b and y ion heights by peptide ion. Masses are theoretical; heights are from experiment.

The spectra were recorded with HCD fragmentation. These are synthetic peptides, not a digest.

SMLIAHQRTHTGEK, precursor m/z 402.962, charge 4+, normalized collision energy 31
mz:147.113 | abundance:19 | annotation:y1
mz:219.080 | abundance:13 | annotation:b2
mz:276.155 | abundance:3 | annotation:y2
mz:332.164 | abundance:1 | annotation:b3
mz:333.177 | abundance:8 | annotation:y3
mz:365.188 | abundance:11 | annotation:y9^3
mz:388.867 | abundance:14 | annotation:y10^3
mz:391.205 | abundance:2 | annotation:b7^2
mz:414.720 | abundance:3 | annotation:y7^2
mz:426.562 | abundance:15 | annotation:y11^3
mz:434.225 | abundance:11 | annotation:y4
mz:445.231 | abundance:3 | annotation:b12^3
mz:464.257 | abundance:17 | annotation:y12^3
mz:478.749 | abundance:13 | annotation:y8^2
mz:507.937 | abundance:2 | annotation:y13^3
mz:516.285 | abundance:4 | annotation:b5
mz:547.279 | abundance:37 | annotation:y9^2
mz:571.283 | abundance:2 | annotation:y5
mz:582.797 | abundance:100 | annotation:y10^2
mz:639.339 | abundance:38 | annotation:y11^2
mz:672.331 | abundance:3 | annotation:y6
mz:695.881 | abundance:5 | annotation:y12^2
mz:761.401 | abundance:2 | annotation:y13^2
mz:956.491 | abundance:5 | annotation:y8

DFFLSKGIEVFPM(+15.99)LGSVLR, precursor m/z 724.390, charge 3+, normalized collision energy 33
mz:175.119 | abundance:46 | annotation:y1
mz:263.103 | abundance:27 | annotation:b2
mz:410.171 | abundance:27 | annotation:b3
mz:444.752 | abundance:100 | annotation:y8^2
mz:474.303 | abundance:7 | annotation:y4
mz:518.286 | abundance:14 | annotation:y9^2
mz:523.255 | abundance:7 | annotation:b4
mz:531.325 | abundance:35 | annotation:y5
mz:610.287 | abundance:9 | annotation:b5
mz:644.409 | abundance:47 | annotation:y6
mz:738.382 | abundance:13 | annotation:b6
mz:791.444 | abundance:14 | annotation:y7
mz:795.404 | abundance:10 | annotation:b7
mz:881.500 | abundance:9 | annotation:y16^2
mz:888.497 | abundance:74 | annotation:y8
mz:908.488 | abundance:25 | annotation:b8
mz:1035.566 | abundance:10 | annotation:y9
mz:1037.530 | abundance:33 | annotation:b9
mz:1136.599 | abundance:18 | annotation:b10
mz:1283.667 | abundance:7 | annotation:b11

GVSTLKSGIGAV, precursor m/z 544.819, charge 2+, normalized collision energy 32
mz:118.086 | abundance:86 | annotation:y1
mz:157.097 | abundance:68 | annotation:b2
mz:189.123 | abundance:40 | annotation:y2
mz:244.129 | abundance:17 | annotation:b3
mz:246.145 | abundance:15 | annotation:y3
mz:345.177 | abundance:5 | annotation:b4
mz:458.261 | abundance:16 | annotation:b5
mz:503.282 | abundance:10 | annotation:y6
mz:631.377 | abundance:72 | annotation:y7
mz:673.388 | abundance:6 | annotation:b7
mz:730.409 | abundance:13 | annotation:b8
mz:744.461 | abundance:68 | annotation:y8
mz:843.493 | abundance:20 | annotation:b9
mz:845.509 | abundance:36 | annotation:y9
mz:900.515 | abundance:44 | annotation:b10
mz:932.541 | abundance:100 | annotation:y10
mz:971.552 | abundance:28 | annotation:b11

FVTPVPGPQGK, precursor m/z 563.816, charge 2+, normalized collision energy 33
mz:147.113 | abundance:1 | annotation:y1
mz:204.134 | abundance:3 | annotation:y2
mz:247.144 | abundance:38 | annotation:b2
mz:292.164 | abundance:5 | annotation:y6^2
mz:332.193 | abundance:1 | annotation:y3
mz:341.698 | abundance:2 | annotation:y7^2
mz:348.192 | abundance:12 | annotation:b3
mz:390.224 | abundance:5 | annotation:y8^2
mz:429.246 | abundance:6 | annotation:y4
mz:440.748 | abundance:12 | annotation:y9^2
mz:445.245 | abundance:1 | annotation:b4
mz:486.267 | abundance:4 | annotation:y5
mz:544.313 | abundance:1 | annotation:b5
mz:583.320 | abundance:100 | annotation:y6
mz:682.388 | abundance:6 | annotation:y7
mz:779.441 | abundance:32 | annotation:y8
mz:880.489 | abundance:21 | annotation:y9
mz:979.557 | abundance:1 | annotation:y10

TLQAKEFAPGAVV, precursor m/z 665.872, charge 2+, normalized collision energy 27
mz:118.086 | abundance:4 | annotation:y1
mz:215.139 | abundance:26 | annotation:b2
mz:217.155 | abundance:55 | annotation:y2
mz:288.192 | abundance:2 | annotation:y3
mz:343.198 | abundance:17 | annotation:b3
mz:345.213 | abundance:1 | annotation:y4
mz:414.235 | abundance:11 | annotation:b4
mz:442.266 | abundance:100 | annotation:y5
mz:445.243 | abundance:4 | annotation:b8^2
mz:493.769 | abundance:5 | annotation:b9^2
mz:513.303 | abundance:15 | annotation:y6
mz:522.280 | abundance:51 | annotation:b10^2
mz:542.330 | abundance:4 | annotation:b5
mz:557.798 | abundance:61 | annotation:b11^2
mz:558.806 | abundance:2 | annotation:y11^2
mz:607.332 | abundance:8 | annotation:b12^2
mz:671.372 | abundance:6 | annotation:b6
mz:789.414 | abundance:1 | annotation:y8
mz:818.441 | abundance:12 | annotation:b7
mz:889.478 | abundance:74 | annotation:b8
mz:917.509 | abundance:4 | annotation:y9
mz:986.531 | abundance:1 | annotation:b9
mz:988.546 | abundance:8 | annotation:y10
mz:1043.552 | abundance:8 | annotation:b10
mz:1114.589 | abundance:63 | annotation:b11
mz:1116.605 | abundance:8 | annotation:y11
mz:1213.658 | abundance:4 | annotation:b12

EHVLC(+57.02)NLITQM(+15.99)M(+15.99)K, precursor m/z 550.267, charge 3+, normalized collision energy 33
mz:147.113 | abundance:27 | annotation:y1
mz:240.134 | abundance:4 | annotation:b4^2
mz:267.109 | abundance:23 | annotation:b2
mz:294.148 | abundance:12 | annotation:y2
mz:335.649 | abundance:3 | annotation:y5^2
mz:366.177 | abundance:33 | annotation:b3
mz:433.713 | abundance:4 | annotation:b7^2
mz:441.184 | abundance:17 | annotation:y3
mz:479.261 | abundance:29 | annotation:b4
mz:569.242 | abundance:6 | annotation:y4
mz:639.292 | abundance:26 | annotation:b5
mz:670.290 | abundance:100 | annotation:y5
mz:753.335 | abundance:90 | annotation:b6
mz:783.374 | abundance:37 | annotation:y6
mz:866.419 | abundance:45 | annotation:b7

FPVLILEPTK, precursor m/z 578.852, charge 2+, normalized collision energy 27
mz:147.113 | abundance:4 | annotation:y1
mz:245.128 | abundance:34 | annotation:b2
mz:248.160 | abundance:2 | annotation:y2
mz:344.197 | abundance:23 | annotation:b3
mz:345.213 | abundance:28 | annotation:y3
mz:350.716 | abundance:1 | annotation:y6^2
mz:407.258 | abundance:1 | annotation:y7^2
mz:456.792 | abundance:2 | annotation:y8^2
mz:457.281 | abundance:16 | annotation:b4
mz:474.256 | abundance:12 | annotation:y4
mz:505.318 | abundance:100 | annotation:y9^2
mz:570.365 | abundance:11 | annotation:b5
mz:587.340 | abundance:28 | annotation:y5
mz:683.449 | abundance:5 | annotation:b6
mz:700.424 | abundance:45 | annotation:y6
mz:812.492 | abundance:6 | annotation:b7
mz:813.508 | abundance:68 | annotation:y7
mz:912.576 | abundance:50 | annotation:y8
mz:1009.629 | abundance:12 | annotation:y9

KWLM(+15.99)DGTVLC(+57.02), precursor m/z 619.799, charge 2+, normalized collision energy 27
mz:179.048 | abundance:100 | annotation:y1
mz:292.133 | abundance:53 | annotation:y2
mz:315.182 | abundance:1 | annotation:b2
mz:374.178 | abundance:1 | annotation:b6^2
mz:391.201 | abundance:2 | annotation:y3
mz:424.702 | abundance:1 | annotation:b7^2
mz:428.266 | abundance:2 | annotation:b3
mz:474.236 | abundance:1 | annotation:b8^2
mz:530.778 | abundance:1 | annotation:b9^2
mz:575.301 | abundance:2 | annotation:b4
mz:664.297 | abundance:1 | annotation:y6
mz:690.328 | abundance:2 | annotation:b5
mz:747.349 | abundance:1 | annotation:b6
mz:811.332 | abundance:1 | annotation:y7
mz:848.397 | abundance:7 | annotation:b7
mz:924.417 | abundance:1 | annotation:y8
mz:947.466 | abundance:37 | annotation:b8
mz:1060.550 | abundance:29 | annotation:b9

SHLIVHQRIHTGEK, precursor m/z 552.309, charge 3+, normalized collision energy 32
mz:147.113 | abundance:9 | annotation:y1
mz:167.092 | abundance:4 | annotation:y3^2
mz:225.098 | abundance:69 | annotation:b2
mz:333.177 | abundance:5 | annotation:y3
mz:338.182 | abundance:22 | annotation:b3
mz:434.225 | abundance:8 | annotation:y4
mz:451.266 | abundance:3 | annotation:b4
mz:484.767 | abundance:3 | annotation:y8^2
mz:550.335 | abundance:3 | annotation:b5
mz:553.297 | abundance:13 | annotation:y9^2
mz:571.283 | abundance:5 | annotation:y5
mz:602.831 | abundance:20 | annotation:y10^2
mz:659.373 | abundance:48 | annotation:y11^2
mz:690.386 | abundance:2 | annotation:b12^2
mz:715.915 | abundance:100 | annotation:y12^2
mz:754.908 | abundance:7 | annotation:b13^2
mz:840.469 | abundance:3 | annotation:y7
mz:968.527 | abundance:2 | annotation:y8
mz:1105.586 | abundance:4 | annotation:y9
mz:1204.655 | abundance:2 | annotation:y10